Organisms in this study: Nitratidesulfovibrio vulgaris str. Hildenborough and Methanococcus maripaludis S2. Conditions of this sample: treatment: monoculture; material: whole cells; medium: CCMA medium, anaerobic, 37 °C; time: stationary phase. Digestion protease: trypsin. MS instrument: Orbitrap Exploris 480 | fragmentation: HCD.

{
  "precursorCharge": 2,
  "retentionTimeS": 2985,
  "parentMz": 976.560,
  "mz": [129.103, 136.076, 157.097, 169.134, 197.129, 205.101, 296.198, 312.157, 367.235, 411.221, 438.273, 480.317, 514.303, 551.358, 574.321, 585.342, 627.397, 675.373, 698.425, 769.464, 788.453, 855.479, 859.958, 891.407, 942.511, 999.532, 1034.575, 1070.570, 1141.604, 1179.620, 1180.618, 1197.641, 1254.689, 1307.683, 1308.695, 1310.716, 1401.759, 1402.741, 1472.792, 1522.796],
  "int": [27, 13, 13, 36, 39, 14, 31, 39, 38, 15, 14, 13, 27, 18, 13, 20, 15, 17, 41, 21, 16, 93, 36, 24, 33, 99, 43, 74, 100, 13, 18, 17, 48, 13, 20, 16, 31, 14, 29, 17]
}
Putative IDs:
1. AIPVVAFIAAGSPPMILER 0.90
Formula: C91H150N22O23S
Theoretical neutral mass: 1951.0965 Da
Explained intensity: 61%
Cleavages seen: 8 of 18
Species: Methanococcus maripaludis
Order not shown by the fragments: A1-V5, P13-R19
Explained peaks: int PV-CO = 169.134, int PV = 197.129, int PVV = 296.198, int PVVA = 367.235, b5 = 480.317, int PVVAF = 514.303, b6 = 551.358, b7 = 698.425, y7 = 855.479, y8 = 942.511, y9 = 999.532, y10 = 1070.570, y11 = 1141.604, y12 = 1254.689, y13 = 1401.759, y14 = 1472.792